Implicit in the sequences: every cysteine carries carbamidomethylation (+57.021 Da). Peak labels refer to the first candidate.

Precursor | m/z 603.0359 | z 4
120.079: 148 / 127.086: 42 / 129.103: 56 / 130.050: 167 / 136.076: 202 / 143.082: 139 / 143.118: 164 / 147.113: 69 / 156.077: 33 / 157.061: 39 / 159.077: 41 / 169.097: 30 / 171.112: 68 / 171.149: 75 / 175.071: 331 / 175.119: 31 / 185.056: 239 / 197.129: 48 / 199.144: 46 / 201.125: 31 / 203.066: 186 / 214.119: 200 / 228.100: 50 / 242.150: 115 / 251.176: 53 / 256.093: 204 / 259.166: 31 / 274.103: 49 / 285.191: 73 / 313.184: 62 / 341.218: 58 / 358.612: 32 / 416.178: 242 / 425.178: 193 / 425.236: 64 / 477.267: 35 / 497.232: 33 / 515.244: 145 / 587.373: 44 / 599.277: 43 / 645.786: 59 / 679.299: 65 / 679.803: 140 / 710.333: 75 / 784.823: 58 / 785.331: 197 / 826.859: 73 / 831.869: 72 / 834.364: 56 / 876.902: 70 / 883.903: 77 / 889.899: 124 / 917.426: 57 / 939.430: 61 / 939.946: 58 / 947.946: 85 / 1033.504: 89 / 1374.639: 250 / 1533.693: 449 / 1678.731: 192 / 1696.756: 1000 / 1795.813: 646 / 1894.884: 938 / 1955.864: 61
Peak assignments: y1 +K 147.113, y4 +QTT 477.267, y13 1533.693, y14 +Y 1696.756, y15 +V 1795.813, y16 +V 1894.884, y16^2+ 947.946, b2 +DS 203.066, b3 +A 274.103, b5 +AA 416.178, b6 +V 515.244, y1-H2O 129.103, y14-H2O 1678.731, y15-NH3^2+ 889.899, y16-NH3^2+ 939.430, b2-H2O 185.056, b3-H2O 256.093, b6-H2O 497.232, a2 175.071, internal AA 143.082, internal AV-CO 143.118, internal SA 159.077, internal AV 171.112, internal VV-CO 171.149, internal VV 199.144, internal NV 214.119, internal AAV 242.150, internal AAAV 313.184, internal AAVV 341.218, imm(F) 120.079, imm(Y) 136.076
Call: DSAAAVVVYDITNVNSFQQTTK plus a calcium ion in place of two protons (+37.947 Da), site not determined, toss-up

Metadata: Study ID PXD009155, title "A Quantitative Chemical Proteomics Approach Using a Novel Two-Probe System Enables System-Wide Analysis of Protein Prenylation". Species in the dataset: Homo sapiens and Mus musculus. Digest: trypsin. Instrument: Q Exactive.